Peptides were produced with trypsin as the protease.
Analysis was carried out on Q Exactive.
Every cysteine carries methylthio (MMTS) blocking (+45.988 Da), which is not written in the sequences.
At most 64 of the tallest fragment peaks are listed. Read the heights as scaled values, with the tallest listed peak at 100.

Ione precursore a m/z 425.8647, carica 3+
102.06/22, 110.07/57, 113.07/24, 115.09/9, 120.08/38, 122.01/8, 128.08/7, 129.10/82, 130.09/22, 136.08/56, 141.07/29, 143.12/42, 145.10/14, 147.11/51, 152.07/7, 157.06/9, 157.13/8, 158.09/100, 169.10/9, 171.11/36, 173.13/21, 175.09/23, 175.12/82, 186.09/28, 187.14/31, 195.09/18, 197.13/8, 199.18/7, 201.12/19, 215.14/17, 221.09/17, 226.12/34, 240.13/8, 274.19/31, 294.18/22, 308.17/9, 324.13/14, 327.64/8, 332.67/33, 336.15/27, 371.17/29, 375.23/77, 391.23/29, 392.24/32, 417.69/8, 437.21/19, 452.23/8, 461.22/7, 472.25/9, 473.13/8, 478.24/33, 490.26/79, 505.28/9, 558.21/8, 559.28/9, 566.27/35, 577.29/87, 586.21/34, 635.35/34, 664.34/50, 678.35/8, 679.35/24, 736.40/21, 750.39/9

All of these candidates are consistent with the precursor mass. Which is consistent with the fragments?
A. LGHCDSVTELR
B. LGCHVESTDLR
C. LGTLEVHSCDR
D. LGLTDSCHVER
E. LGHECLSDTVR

E, that is, LGHECLSDTVR. Matched b and y fragment ions: 3 for A, 2 for B, 2 for C, 2 for D and 9 for E.

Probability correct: 0.99
Matched peaks: y1 175.12; y2 274.19; y3 375.23; y4 490.26; y5 577.29; b2 171.11; b3 308.17; b4 437.21; b5 586.21; y1-NH3 158.09; y4-H2O 472.25; y5-H2O 559.28; a2 143.12; int(GHE) 324.13; int(GHEC) 473.13; imm E 102.06; imm H 110.07